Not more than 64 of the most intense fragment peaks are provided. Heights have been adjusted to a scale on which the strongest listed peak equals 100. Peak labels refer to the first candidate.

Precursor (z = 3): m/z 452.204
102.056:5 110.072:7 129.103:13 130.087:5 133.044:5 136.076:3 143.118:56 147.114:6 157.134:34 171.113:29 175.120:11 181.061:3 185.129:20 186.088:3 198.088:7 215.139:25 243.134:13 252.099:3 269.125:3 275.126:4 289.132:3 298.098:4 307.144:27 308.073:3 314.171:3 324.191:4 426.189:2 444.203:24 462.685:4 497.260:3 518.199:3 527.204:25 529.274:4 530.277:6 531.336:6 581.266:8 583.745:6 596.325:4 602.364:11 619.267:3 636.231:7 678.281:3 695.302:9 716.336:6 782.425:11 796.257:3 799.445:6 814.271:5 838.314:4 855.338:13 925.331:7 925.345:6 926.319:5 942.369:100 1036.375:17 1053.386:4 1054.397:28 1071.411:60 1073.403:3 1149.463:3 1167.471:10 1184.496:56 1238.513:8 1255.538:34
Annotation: {"y1": 147.11, "y2": 307.14, "y3": 444.20, "y4": 581.27, "y5": 695.30, "y6": 855.34, "y7": 942.37, "y8": 1071.41, "y9": 1184.50, "y10": 1255.54, "b2": 171.11, "y1-H2O": 129.10, "y1-NH3": 130.09, "y2-H2O": 289.13, "y3-H2O": 426.19, "y5-NH3": 678.28, "y6-NH3": 838.31, "y7-NH3": 925.35, "y7-H2O++": 462.69, "y8-H2O++": 527.20, "y9-NH3": 1167.47, "y9-H2O++": 583.75, "y10-NH3": 1238.51, "y10-H2O++": 619.27, "a2": 143.12, "internal-AL-CO": 157.13, "internal-AL": 185.13, "internal-LE-CO": 215.14, "internal-LE": 243.13, "internal-HH": 275.13, "internal-HC(cam)": 298.10, "internal-ALE": 314.17, "immonium E": 102.06, "immonium H": 110.07, "immonium C(cam)": 133.04}
ID: VALESC(cam)NHHC(cam)K - 99%
Mods: carbamidomethylation on C6 and carbamidomethylation on C10 | Formula: C54H87N19O18S2 | Monoisotopic mass: 1353.5918 Da | Matched intensity: 78% | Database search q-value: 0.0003 | From protein: N-acetylmuramic acid 6-phosphate etherase (HWQ14_13295, A0A7H8UGI7) | Protein's organism: Enterobacter cloacae | Measured neutral mass: 1353.590 Da | Stretches of unproven order: none

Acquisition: Species sampled: Enterobacter cloacae. Experimental condition: strain: ATCC 23355; material: cell lysate; extract: streptavidin enrichment of click-labelled proteins. Enzyme used for proteolysis: trypsin. Measured on Q Exactive Plus. These are deconvoluted peaks, so an ion of higher charge, the precursor included, can appear at its 1+ m/z.